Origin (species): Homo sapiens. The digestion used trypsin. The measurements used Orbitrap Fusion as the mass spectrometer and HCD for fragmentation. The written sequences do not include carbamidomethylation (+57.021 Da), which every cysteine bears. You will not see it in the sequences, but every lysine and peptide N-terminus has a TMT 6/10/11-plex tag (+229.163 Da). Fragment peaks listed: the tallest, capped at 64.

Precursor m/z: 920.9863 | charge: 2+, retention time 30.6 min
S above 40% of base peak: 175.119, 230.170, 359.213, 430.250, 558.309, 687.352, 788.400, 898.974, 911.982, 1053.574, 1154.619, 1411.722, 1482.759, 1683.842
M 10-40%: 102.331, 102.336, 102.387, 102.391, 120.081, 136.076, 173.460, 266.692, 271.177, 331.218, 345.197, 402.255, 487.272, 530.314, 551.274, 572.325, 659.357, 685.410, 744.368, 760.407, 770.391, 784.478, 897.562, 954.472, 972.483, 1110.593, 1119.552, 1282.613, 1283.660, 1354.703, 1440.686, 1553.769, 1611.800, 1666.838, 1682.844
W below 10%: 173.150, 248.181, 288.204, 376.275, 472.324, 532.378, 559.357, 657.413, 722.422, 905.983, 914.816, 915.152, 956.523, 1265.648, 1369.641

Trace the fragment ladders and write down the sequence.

The neutral mass calculated from the precursor m/z 920.9863 and charge 2+ is 1839.958 Da.

y ladder (C-terminus first), start = water + proton (19.018):
y1 175.119: +156.101 = R
y2 288.204: +113.085 = L/I
y4 472.324: +184.120 = a gap consistent with A + L/I
y5 559.357: +87.033 = S
y6 722.422: +163.065 = Y
y8 956.523: +234.101 = a gap consistent with A + Y, or F + S, or H + P
y9 1053.574: +97.051 = P
y10 1154.619: +101.045 = T
y11 1283.660: +129.041 = E
y12 1354.703: +71.043 = A
y13 1411.722: +57.019 = G
y14 1482.759: +71.037 = A
End of the y ladder to MH+: 358.21 = E with the terminal +229.16

b series from the N-terminal end, starting value H+ (1.007):
b1 359.213: +358.206 = E with the terminal +229.16
b2 430.250: +71.037 = A
b3 487.272: +57.022 = G
b4 558.309: +71.037 = A
b5 687.352: +129.043 = E
b6 788.400: +101.048 = T
b8 972.483: +184.083 = a gap consistent with P + S
b9 1119.552: +147.069 = F
b10 1282.613: +163.061 = Y
b11 1369.641: +87.028 = S
b12 1440.686: +71.045 = A
b13 1553.769: +113.083 = L/I
MH+ minus water minus the last b ion: 269.19 = a gap consistent with L/I + R

From b 972.483, y 956.523 and the neutral mass: 87.03 = S

This spectrum was matched to EAGAETPSFYSALLR, which has a computed mass of 1839.957 Da. The mass differences alone cannot distinguish L from I.

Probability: 0.99
Peak identities: 120.081 -> F immonium, 136.076 -> Y immonium, 175.119 -> y1, 230.170 -> tag ion, 271.177 -> y2-NH3, 288.204 -> y2, 331.218 -> a1, 359.213 -> b1, 402.255 -> a2, 430.250 -> b2, 472.324 -> y4, 487.272 -> b3, 530.314 -> a4, 558.309 -> b4, 559.357 -> y5, 659.357 -> a5, 687.352 -> b5, 722.422 -> y6, 760.407 -> a6, 770.391 -> b6-H2O, 788.400 -> b6, 911.982 -> precursor-H2O 2+, 954.472 -> b8-H2O, 956.523 -> y8, 972.483 -> b8, 1053.574 -> y9, 1119.552 -> b9, 1154.619 -> y10, 1265.648 -> y11-H2O, 1282.613 -> b10, 1283.660 -> y11, 1354.703 -> y12, 1369.641 -> b11, 1411.722 -> y13, 1440.686 -> b12, 1482.759 -> y14, 1553.769 -> b13